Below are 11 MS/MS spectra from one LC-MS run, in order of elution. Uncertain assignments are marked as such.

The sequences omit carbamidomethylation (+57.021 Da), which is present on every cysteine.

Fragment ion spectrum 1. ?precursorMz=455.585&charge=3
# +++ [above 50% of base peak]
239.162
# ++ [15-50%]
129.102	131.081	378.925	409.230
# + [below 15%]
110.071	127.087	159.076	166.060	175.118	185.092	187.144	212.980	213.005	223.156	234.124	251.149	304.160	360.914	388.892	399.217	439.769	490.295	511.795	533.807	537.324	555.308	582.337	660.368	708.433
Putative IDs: {"(carb)-SAPSTGGVKKPHR": "toss-up", "SAPSTGGVK(carb)KPHR": "long shot"}
The fragments leave the site open.
Fragment annotation under the best match: {"y_1": 175.118, "y_3": 409.230, "y_4": 537.324, "y_8²⁺": 439.769, "y_9²⁺": 490.295, "y_10²⁺": 533.807, "y_11²⁺": 582.337, "H immonium": 110.071}

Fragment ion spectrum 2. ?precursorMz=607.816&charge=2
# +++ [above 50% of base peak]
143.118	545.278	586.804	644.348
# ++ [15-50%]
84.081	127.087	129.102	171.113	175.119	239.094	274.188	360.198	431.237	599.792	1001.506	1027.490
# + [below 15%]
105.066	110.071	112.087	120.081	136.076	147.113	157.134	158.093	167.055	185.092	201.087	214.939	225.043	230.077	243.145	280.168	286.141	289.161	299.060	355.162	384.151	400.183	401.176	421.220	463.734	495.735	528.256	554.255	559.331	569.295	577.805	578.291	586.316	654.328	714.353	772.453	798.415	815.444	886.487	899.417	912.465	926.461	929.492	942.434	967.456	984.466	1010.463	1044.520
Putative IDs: {"AVDNK(carb)VNAANR": "very likely"}
Fragment annotation: {"y_1": 175.119, "y_2": 289.161, "y_3": 360.198, "y_4": 431.237, "y_5": 545.278, "y_6": 644.348, "y_7": 815.444, "y_8": 929.492, "y_9": 1044.520, "b_2": 171.113, "b_3": 286.141, "b_4": 400.183, "b_9": 926.461, "b_9²⁺": 463.734, "y_1-NH3": 158.093, "y_5-NH3": 528.256, "y_7-NH3": 798.415, "y_8-NH3": 912.465, "y_9-NH3": 1027.490, "b_5-NH3": 554.255, "a_2": 143.118, "int(DN)": 230.077, "int(DNK(carb))": 401.176, "R-NH3 immonium": 112.087}

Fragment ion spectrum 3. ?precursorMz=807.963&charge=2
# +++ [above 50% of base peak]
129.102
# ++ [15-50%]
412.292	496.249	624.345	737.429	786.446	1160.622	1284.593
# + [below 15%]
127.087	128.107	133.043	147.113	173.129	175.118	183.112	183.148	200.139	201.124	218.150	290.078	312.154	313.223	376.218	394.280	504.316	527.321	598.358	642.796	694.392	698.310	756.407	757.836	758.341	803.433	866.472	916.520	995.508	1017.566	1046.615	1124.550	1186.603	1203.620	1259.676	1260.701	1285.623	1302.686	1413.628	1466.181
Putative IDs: {"LAKVDATIQQK(carb)SAAK": "toss-up"}
Fragment annotation: {"y_1": 147.113, "y_2": 218.150, "y_4": 376.218, "y_7": 803.433, "y_8": 916.520, "y_9": 1017.566, "y_11": 1203.620, "b_3": 313.223, "b_4": 412.292, "b_5": 527.321, "b_6": 598.358, "y_1-H2O": 129.102, "y_2-H2O": 200.139, "y_2-NH3": 201.124, "y_11-NH3": 1186.603, "b_4-H2O": 394.280}

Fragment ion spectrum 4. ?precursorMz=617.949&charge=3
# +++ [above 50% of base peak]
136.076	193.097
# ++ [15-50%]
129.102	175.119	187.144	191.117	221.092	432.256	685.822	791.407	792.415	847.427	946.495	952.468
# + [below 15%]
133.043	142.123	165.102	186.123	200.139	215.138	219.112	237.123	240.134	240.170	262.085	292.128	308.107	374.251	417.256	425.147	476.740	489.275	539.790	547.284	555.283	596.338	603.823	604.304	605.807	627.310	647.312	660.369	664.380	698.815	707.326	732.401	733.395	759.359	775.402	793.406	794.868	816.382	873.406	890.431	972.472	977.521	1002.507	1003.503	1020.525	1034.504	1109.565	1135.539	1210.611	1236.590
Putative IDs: not identified

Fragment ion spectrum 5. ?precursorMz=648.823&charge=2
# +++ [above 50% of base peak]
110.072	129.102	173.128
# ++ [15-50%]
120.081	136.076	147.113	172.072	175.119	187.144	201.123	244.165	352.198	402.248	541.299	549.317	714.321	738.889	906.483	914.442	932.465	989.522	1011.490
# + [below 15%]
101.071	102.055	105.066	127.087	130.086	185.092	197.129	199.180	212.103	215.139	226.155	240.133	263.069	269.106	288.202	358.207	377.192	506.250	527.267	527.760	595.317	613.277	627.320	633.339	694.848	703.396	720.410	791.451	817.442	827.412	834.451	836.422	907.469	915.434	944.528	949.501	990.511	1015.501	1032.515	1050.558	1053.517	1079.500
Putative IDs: {"SIM(ox)DNK(carb)FNIR": "very likely"}
Fragment annotation: {"y_1": 175.119, "y_2": 288.202, "y_3": 402.248, "y_4": 549.317, "y_5": 720.410, "y_6": 834.451, "y_7": 949.501, "b_2": 201.123, "y_5-NH3": 703.396, "y_5-NH3²⁺": 352.198, "y_6-NH3": 817.442, "y_7-NH3": 932.465, "y_8-CH4SO": 1032.515, "y_8-NH3": 1079.500, "a_2": 173.128, "F immonium": 120.081}

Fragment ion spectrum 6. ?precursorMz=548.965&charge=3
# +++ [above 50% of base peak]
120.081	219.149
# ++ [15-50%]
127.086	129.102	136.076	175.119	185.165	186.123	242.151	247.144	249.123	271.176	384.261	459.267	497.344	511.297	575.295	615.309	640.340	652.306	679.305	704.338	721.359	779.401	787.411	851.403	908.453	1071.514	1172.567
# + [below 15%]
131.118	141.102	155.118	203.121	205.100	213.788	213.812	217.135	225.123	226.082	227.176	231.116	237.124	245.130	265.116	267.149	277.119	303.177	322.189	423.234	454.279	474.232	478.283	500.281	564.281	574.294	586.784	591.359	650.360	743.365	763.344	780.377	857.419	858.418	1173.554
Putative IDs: {"VK(carb)LLVQNQDEM(ox)IR": "likely", "(carb)-VKLLVQNQDEM(ox)IR": "long shot"}
The fragments leave the site open.
Fragment annotation under the best match: {"y_1": 175.119, "y_4": 564.281, "y_5": 679.305, "b_2": 271.176, "b_3": 384.261, "b_4": 497.344, "y_4-CH4SO": 500.281, "y_5-CH4SO": 615.309, "y_6-CH4SO": 743.365, "b_2-H2O²⁺": 127.086}

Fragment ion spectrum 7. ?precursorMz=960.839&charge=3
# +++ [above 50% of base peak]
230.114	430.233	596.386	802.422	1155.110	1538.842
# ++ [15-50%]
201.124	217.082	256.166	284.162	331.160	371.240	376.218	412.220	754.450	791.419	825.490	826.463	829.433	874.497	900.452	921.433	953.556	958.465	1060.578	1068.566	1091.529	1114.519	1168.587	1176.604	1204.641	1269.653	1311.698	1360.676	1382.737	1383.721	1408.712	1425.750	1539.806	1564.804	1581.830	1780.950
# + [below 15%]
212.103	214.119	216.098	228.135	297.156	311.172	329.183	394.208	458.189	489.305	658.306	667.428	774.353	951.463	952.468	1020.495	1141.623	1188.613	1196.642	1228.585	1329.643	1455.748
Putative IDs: {"VTTQVSLDNVEIGVADK(carb)DQASAPKPVR": "toss-up"}
Fragment annotation: {"y_3": 371.240, "y_5": 596.386, "y_6": 667.428, "y_7": 754.450, "y_8": 825.490, "y_9": 953.556, "y_10": 1068.566, "y_13": 1425.750, "y_15": 1581.830, "y_15²⁺": 791.419, "y_22²⁺": 1176.604, "b_2": 201.124, "b_4": 430.233, "b_9": 958.465, "b_14": 1455.748, "y_13-NH3": 1408.712, "y_15-NH3": 1564.804, "b_3-H2O": 284.162, "b_4-H2O": 412.220, "b_11-H2O": 1168.587, "int(ASA-H2O)": 212.103, "int(GVA)": 228.135, "int(ASA)": 230.114, "int(TQV-H2O)": 311.172, "int(TQV)": 329.183, "int(TTQ)": 331.160, "int(DNVE)": 458.189}

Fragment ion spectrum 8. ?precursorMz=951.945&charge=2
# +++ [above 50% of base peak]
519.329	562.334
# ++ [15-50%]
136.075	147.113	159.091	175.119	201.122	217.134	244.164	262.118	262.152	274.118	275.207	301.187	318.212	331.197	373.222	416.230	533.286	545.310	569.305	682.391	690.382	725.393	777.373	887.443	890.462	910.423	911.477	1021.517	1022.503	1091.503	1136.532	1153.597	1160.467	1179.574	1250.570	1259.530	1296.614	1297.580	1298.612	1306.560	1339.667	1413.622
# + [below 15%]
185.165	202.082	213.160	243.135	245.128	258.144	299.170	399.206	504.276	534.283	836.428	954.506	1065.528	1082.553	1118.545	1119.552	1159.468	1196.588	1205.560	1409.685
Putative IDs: {"GDFNSWNQTQYPFK(carb)K": "very likely"}
Fragment annotation: {"y_1": 147.113, "y_2": 318.212, "y_4": 562.334, "y_5": 725.393, "y_7": 954.506, "y_8": 1082.553, "y_9": 1196.588, "y_2-NH3": 301.187, "y_4-NH3": 545.310, "y_6-NH3": 836.428, "y_8-NH3": 1065.528, "y_9-NH3": 1179.574, "b_10-H2O": 1160.467, "int(PFK(carb))": 416.230, "Y immonium": 136.075, "W immonium": 159.091}

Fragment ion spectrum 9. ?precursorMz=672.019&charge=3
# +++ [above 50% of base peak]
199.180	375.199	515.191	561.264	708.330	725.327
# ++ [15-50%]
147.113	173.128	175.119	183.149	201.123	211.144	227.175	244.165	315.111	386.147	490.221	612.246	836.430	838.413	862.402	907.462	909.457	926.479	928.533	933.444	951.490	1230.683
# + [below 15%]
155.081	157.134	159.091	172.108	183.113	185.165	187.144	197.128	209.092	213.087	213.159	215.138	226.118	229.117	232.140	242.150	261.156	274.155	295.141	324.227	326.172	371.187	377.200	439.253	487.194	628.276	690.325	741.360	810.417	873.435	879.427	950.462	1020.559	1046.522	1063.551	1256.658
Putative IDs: {"ILPGCAEPLLAK(carb)FADGGNK": "very likely"}
Fragment annotation: {"y_1": 147.113, "y_2": 261.156, "y_4": 375.199, "y_5": 490.221, "y_6": 561.264, "y_7": 708.330, "y_8": 879.427, "y_9": 950.462, "y_10": 1063.551, "b_2": 227.175, "b_3": 324.227, "b_7": 741.360, "b_8": 838.413, "b_9": 951.490, "y_7-H2O": 690.325, "y_8-NH3": 862.402, "y_9-NH3": 933.444, "y_10-NH3": 1046.522, "y_12-NH3": 1256.658, "a_2": 199.180, "a_8": 810.417, "int(PG)": 155.081, "int(LP-CO)": 183.149, "int(LP)": 211.144, "int(PGC)": 315.111, "int(PGCA)": 386.147, "int(PGCAE)": 515.191, "int(PGCAEP)": 612.246}

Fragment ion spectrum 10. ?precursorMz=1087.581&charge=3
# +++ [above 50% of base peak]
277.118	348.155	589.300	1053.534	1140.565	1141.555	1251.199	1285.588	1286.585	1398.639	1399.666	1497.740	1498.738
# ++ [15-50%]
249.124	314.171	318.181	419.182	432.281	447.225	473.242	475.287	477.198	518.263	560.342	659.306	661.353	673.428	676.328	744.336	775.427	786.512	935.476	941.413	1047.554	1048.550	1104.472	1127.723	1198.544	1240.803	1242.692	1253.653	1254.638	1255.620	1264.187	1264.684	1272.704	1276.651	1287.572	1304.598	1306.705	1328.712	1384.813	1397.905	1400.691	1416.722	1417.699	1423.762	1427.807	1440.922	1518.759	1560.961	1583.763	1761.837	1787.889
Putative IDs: {"AVFEAAQPYTDAANAHYSILGLK(carb)LLGATIAK": "long shot"}
Fragment annotation: {"y_4": 432.281, "y_6": 560.342, "y_7": 673.428, "y_8": 786.512, "y_11": 1127.723, "y_12": 1240.803, "y_14": 1440.922, "y_24²⁺": 1272.704, "b_3": 318.181, "b_4": 447.225, "b_5": 518.263, "b_6": 589.300, "y_24-NH3²⁺": 1264.187, "y_24-NH3²⁺ 13C": 1264.684}

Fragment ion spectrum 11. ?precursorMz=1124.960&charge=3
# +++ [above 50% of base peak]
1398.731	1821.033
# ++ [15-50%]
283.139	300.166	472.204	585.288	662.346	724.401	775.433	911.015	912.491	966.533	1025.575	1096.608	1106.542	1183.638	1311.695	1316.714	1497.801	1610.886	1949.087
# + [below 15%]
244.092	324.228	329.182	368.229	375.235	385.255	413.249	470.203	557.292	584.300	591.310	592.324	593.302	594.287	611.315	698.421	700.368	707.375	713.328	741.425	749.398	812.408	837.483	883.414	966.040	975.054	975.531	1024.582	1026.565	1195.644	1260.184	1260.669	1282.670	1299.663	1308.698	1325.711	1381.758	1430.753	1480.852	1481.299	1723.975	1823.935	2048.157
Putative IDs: {"K(carb)GAITNILEENVVQPLLVSQSAIHLASETVR": "likely", "(carb)-KGAITNILEENVVQPLLVSQSAIHLASETVR": "long shot"}
The fragments leave the site open.
Fragment annotation under the best match: {"y_3": 375.235, "y_5": 591.310, "y_6": 662.346, "y_7": 775.433, "y_8": 912.491, "y_9": 1025.575, "y_10": 1096.608, "y_11": 1183.638, "y_11²⁺": 592.324, "y_12": 1311.695, "y_13": 1398.731, "y_14": 1497.801, "y_14²⁺": 749.398, "y_15": 1610.886, "y_16": 1723.975, "y_17": 1821.033, "y_17²⁺": 911.015, "y_18": 1949.087, "y_18²⁺": 975.054, "y_19": 2048.157, "y_19²⁺": 1024.582, "y_22²⁺": 1195.644, "y_23²⁺": 1260.184, "y_24²⁺": 1316.714, "b_3": 300.166, "b_4": 413.249, "b_7": 741.425, "b_12": 1325.711, "y_18-H2O²⁺": 966.040, "b_3-NH3": 283.139, "b_6-NH3": 611.315, "b_7-NH3": 724.401, "b_8-NH3": 837.483, "b_9-NH3": 966.533, "b_12-NH3": 1308.698, "a_4": 385.255, "int(EN)": 244.092, "int(PLL)": 324.228, "int(ITN)": 329.182, "int(EENV)": 472.204}

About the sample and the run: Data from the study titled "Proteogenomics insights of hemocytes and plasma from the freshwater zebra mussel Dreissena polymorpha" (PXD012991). The sample comes from Dreissena polymorpha. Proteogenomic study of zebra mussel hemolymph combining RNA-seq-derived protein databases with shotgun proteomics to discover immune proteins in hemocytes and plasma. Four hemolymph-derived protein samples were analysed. Proteins were cut into peptides with trypsin. The data come from Q Exactive.